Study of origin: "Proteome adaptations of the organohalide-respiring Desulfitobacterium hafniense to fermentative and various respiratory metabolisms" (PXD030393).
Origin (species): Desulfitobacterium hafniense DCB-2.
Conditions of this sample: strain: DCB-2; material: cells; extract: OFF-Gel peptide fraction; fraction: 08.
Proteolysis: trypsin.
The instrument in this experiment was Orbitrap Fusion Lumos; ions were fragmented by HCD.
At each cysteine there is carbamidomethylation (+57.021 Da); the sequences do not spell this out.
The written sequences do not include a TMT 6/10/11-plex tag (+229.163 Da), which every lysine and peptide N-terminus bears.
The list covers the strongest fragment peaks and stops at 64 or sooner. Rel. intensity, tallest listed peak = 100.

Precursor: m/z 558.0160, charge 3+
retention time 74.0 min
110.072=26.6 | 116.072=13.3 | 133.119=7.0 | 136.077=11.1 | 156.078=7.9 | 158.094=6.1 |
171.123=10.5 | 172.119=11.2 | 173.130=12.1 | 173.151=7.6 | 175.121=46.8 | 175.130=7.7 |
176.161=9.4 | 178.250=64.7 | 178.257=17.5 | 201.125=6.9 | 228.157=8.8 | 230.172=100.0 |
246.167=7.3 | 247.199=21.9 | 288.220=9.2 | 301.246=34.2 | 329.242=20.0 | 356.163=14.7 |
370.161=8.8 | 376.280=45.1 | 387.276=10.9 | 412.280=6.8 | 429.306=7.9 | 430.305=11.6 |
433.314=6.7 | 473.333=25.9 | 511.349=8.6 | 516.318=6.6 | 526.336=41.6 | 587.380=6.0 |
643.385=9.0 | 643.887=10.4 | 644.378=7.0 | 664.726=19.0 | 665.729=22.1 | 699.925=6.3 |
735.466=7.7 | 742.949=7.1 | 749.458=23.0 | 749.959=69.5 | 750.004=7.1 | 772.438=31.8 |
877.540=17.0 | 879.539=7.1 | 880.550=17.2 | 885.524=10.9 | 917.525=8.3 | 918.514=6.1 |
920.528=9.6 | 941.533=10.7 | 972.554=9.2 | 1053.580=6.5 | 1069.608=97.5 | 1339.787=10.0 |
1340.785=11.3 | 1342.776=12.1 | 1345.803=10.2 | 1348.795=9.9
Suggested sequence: KP(+15.99)SIGAQEIVR 40%
Marked peaks: 158.09 [y1-NH3], 175.12 [y1], 230.17 [intact tag], 387.28 [y3], 516.32 [y4], 643.39 [b8 2+], 643.89 [b8 2+ 13C], 644.38 [y5], 699.93 [b9 2+], 749.46 [b10 2+], 772.44 [y7], 885.52 [y8], 972.55 [y9]